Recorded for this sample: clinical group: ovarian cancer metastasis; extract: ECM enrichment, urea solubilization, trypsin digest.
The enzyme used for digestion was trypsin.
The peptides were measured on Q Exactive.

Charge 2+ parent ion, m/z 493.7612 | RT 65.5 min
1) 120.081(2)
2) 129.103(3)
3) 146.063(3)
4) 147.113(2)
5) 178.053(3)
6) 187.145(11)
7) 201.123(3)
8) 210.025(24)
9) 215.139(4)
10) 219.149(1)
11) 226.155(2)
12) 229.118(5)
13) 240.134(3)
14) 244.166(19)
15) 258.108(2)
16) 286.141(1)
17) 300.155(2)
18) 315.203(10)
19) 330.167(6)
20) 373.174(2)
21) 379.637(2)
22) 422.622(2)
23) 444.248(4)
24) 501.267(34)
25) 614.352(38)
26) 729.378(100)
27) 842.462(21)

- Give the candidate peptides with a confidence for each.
  DLSGLGAEPK (confidence 0.95)

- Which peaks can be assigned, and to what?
  129.103 -> y1-H2O, 147.113 -> y1, 201.123 -> a2, 226.155 -> y2-H2O, 229.118 -> b2, 244.166 -> y2, 258.108 -> GAE internal, 373.174 -> b4, 444.248 -> y4, 501.267 -> y5, 614.352 -> y6

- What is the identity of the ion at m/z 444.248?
  m/z 444.248 is assigned as y4, that is, the last 4 residues (AEPK), charge 1+.

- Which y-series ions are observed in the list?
  y1, y2, y4, y5 and y6.

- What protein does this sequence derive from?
  Neurabin-1 (PPP1R9A, Q9ULJ8), residues 936 to 945.